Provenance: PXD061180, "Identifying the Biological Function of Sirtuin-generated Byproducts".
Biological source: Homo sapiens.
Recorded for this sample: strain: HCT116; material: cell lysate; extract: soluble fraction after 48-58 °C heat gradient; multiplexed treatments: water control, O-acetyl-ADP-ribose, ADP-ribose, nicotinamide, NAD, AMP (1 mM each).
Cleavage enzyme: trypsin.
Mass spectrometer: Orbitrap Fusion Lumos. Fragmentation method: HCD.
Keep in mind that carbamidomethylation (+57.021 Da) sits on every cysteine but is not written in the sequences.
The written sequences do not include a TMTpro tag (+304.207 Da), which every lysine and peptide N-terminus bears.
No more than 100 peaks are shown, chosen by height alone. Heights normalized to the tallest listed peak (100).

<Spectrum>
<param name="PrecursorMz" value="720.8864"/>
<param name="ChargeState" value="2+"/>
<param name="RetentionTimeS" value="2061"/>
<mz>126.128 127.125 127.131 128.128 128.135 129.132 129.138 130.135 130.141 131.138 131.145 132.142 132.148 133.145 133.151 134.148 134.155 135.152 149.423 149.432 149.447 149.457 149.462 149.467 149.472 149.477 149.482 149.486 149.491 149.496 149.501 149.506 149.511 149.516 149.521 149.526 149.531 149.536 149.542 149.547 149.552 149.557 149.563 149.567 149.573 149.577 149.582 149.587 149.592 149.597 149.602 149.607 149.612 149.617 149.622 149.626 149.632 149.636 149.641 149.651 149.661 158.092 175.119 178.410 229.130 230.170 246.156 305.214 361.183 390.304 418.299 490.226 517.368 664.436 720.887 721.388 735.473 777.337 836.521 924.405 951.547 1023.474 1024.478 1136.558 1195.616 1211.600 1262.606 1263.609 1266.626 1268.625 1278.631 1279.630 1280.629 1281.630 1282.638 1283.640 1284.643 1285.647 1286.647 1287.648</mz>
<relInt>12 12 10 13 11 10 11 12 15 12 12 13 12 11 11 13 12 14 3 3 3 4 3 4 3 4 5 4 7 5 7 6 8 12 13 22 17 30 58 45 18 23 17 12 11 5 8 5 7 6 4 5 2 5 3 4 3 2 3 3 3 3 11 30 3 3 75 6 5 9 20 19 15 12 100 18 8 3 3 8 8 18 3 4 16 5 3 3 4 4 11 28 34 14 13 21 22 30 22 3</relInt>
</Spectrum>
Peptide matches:
1. IVFATDEDAR (0.99)
Elemental formula: C57[13C]7H102N14[15N]2O21 | Mass error: +0.1 ppm | Bonds covered: 9 of 9 | Protein: RNA-binding protein 12 (RBM12, Q9NTZ6) | Location: 45-54 | Protein's organism: Homo sapiens | Observed mass: 1439.758 Da | Specificity: one end was not made by the enzyme | Order not shown by the fragments: none
Marked peaks:
reporter ion 126.128
reporter ion 127.125
reporter ion 127.131
reporter ion 128.128
reporter ion 128.135
reporter ion 129.132
reporter ion 129.138
reporter ion 130.135
reporter ion 130.141
reporter ion 131.138
reporter ion 131.145
reporter ion 132.142
reporter ion 132.148
reporter ion 133.145
reporter ion 133.151
reporter ion 134.148
reporter ion 134.155
reporter ion 135.152
y1-NH3 158.092
y1 175.119
y2-NH3 229.130
y2 246.156
tag ion 305.214
y3 361.183
a1 390.304
b1 418.299
y4 490.226
b2 517.368
b3 664.436
precursor^2+ 720.887
precursor^2+ M+1 721.388
b4 735.473
y7 777.337
b5 836.521
y8 924.405
b6 951.547
y9 1023.474
y9 M+1 1024.478
b8 1195.616